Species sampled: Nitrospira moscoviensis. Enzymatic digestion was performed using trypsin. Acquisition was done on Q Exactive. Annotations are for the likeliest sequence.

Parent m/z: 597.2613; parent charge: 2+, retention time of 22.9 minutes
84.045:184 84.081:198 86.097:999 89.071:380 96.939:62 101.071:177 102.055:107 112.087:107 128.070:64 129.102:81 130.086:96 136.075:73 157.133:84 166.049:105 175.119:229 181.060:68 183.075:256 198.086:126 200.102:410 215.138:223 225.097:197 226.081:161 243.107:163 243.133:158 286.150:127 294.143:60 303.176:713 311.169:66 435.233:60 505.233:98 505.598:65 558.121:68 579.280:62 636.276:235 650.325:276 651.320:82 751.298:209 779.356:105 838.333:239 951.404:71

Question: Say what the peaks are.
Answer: 175.12 y(1) +R; 303.18 y(2) +Q; 505.23 y(4) +SD; 636.28 y(5) +M; 751.30 y(6) +N(deam); 838.33 y(7) +S; 951.40 y(8) +L; 243.11 b(2) +QN; 286.15 y(2)-NH3; 225.10 b(2)-H2O; 226.08 b(2)-NH3; 101.07 a(1); 84.05 immonium Q-NH3; 86.10 immonium L/I; 112.09 immonium R-NH3

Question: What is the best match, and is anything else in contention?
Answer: QNLSN(deam)MSDQR - confident

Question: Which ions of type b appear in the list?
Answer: b2.

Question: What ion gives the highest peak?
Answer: The annotation at m/z 86.097 is immonium L/I, which stands for the immonium ion of leucine or isoleucine.